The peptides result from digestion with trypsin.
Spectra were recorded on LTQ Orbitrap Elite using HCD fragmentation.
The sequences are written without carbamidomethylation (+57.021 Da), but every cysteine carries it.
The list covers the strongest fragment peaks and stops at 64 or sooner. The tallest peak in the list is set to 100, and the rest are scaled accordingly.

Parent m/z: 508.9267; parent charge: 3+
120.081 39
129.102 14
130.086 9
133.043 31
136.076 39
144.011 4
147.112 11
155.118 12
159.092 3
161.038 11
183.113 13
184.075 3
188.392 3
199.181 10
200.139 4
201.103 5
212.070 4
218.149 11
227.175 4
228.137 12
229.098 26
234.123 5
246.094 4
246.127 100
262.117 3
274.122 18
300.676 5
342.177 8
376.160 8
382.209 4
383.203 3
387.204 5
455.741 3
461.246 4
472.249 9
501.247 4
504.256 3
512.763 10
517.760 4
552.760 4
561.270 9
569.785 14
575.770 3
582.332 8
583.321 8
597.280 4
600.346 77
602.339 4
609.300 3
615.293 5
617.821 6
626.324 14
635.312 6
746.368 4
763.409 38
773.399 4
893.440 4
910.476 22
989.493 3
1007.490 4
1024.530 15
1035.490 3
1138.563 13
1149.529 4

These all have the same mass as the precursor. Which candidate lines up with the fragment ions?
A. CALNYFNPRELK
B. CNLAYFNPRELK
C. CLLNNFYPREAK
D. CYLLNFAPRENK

Option C, CLLNNFYPREAK. Totals of matched b and y ions: 1 for A, 1 for B, 16 for C and 1 for D.

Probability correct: 99%
Fragment ions: 147.112 is y1 | 218.149 is y2 | 600.346 is y5 | 300.676 is y5(2+) | 763.409 is y6 | 382.209 is y6(2+) | 910.476 is y7 | 455.741 is y7(2+) | 512.763 is y8(2+) | 1138.563 is y9 | 569.785 is y9(2+) | 626.324 is y10(2+) | 274.122 is b2 | 387.204 is b3 | 501.247 is b4 | 615.293 is b5 | 129.102 is y1-18 | 130.086 is y1-17 | 200.139 is y2-18 | 582.332 is y5-18 | 583.321 is y5-17 | 1007.490 is y8-17 | 561.270 is y9-17(2+) | 597.280 is b5-18 | 133.043 is a1 | 246.127 is a2 | 199.181 is internal LL-28 | 227.175 is internal LL | 234.123 is internal NF-28 | 262.117 is internal NF | 342.177 is internal LNN | 376.160 is internal NNF | 383.203 is internal PRE | 120.081 is imm. F | 136.076 is imm. Y